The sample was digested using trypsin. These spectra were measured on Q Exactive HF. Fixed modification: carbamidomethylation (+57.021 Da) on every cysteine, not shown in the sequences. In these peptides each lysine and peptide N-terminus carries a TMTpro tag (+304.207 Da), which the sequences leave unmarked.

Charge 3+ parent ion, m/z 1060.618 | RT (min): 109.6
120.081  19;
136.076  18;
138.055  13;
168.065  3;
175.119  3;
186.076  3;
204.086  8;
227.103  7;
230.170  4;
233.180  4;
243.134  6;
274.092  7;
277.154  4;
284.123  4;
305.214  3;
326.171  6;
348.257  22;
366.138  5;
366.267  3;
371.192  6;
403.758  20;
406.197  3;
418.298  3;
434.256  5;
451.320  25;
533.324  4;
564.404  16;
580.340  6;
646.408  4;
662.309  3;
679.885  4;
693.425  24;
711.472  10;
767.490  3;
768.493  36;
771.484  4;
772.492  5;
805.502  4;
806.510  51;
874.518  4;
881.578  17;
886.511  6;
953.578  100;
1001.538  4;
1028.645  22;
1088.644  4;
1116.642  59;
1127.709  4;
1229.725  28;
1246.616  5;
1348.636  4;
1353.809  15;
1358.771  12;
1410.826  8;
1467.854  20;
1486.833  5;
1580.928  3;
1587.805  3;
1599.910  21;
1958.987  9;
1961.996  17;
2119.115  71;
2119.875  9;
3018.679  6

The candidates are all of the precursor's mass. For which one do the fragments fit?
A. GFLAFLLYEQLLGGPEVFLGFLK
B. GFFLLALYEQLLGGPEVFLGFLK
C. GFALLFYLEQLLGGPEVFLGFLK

Final answer: C, GFALLFYLEQLLGGPEVFLGFLK. Series b and y, matched ions: 17 for A, 16 for B and 20 for C.

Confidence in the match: 99%
Peak annotations:
120.081 → imm F
136.076 → imm Y
227.103 → internal-PE
243.134 → internal-LE
277.154 → internal-YL
284.123 → internal-GPE
305.214 → cleaved tag
326.171 → internal-PEV
371.192 → internal-LEQ
406.197 → internal-YLE
451.320 → y(1)
564.404 → y(2)
580.340 → b(3)
693.425 → b(4)
711.472 → y(3)
768.493 → y(4)
806.510 → b(5)
881.578 → y(5)
953.578 → b(6)
1028.645 → y(6)
1088.644 → a(7)
1116.642 → b(7)
1127.709 → y(7)
1229.725 → b(8)
1353.809 → y(9)
1358.771 → b(9)
1410.826 → y(10)
1467.854 → y(11)
1486.833 → b(10)
1580.928 → y(12)
1599.910 → b(11)